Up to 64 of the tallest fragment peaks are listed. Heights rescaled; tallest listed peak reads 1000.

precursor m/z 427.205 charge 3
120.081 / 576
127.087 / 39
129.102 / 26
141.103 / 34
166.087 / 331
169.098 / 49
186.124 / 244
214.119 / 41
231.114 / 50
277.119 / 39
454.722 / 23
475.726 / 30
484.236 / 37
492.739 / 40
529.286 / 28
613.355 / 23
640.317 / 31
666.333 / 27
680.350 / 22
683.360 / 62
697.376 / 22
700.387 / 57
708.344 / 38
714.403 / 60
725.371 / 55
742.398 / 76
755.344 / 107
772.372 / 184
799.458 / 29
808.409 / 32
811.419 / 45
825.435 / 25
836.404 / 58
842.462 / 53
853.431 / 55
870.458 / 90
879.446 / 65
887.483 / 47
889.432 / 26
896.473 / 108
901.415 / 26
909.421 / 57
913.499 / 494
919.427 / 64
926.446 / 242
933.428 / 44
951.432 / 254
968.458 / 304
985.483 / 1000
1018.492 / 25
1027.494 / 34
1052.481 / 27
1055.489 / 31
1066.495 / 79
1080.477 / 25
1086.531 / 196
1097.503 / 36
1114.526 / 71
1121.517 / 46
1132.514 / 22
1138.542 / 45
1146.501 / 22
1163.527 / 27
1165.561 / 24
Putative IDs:
1) NVSRREQDEF	almost certain
Modified residues: none
Chemical formula: C52H82N18O20
Share of listed intensity explained: 55%
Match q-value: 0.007
Source protein: Probable 3-ketoacyl-CoA thiolase (hadb-1, P34255)
Observed mass: 1278.593 Da
Order not fixed by the main ion series: S3-R5
Assigned peaks: 120.081 = Imm-F, 166.087 = y1+, 186.124 = a2+, 214.119 = b2+, 277.119 = y2-H2O+, 484.236 = b8-H2O++, 529.286 = internal SRRE, 613.355 = b5+, 714.403 = a6+, 725.371 = b6-NH3+, 742.398 = b6+, 842.462 = a7+, 853.431 = b7-NH3+, 870.458 = b7+, 968.458 = b8-NH3+, 985.483 = b8+, 1066.495 = y8+, 1086.531 = a9+, 1097.503 = b9-NH3+, 1114.526 = b9+, 1165.561 = y9+

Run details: The sample under study is from Caenorhabditis elegans. Recorded for this sample: strain: syp-4::ha(ie29); gfp::cosa-1(meIs8); genotype: HA-tagged SYP-4, GFP-tagged COSA-1; material: meiotic nuclei from germline; time: young adult (48 hours after L1); medium: peptone-enriched nematode growth medium with E. coli OP50; treatment: bait: anti-HA antibody (SYP-4::HA); extract: anti-HA immunoprecipitation, in-gel digestion. Peptides were generated by digestion with chymotrypsin.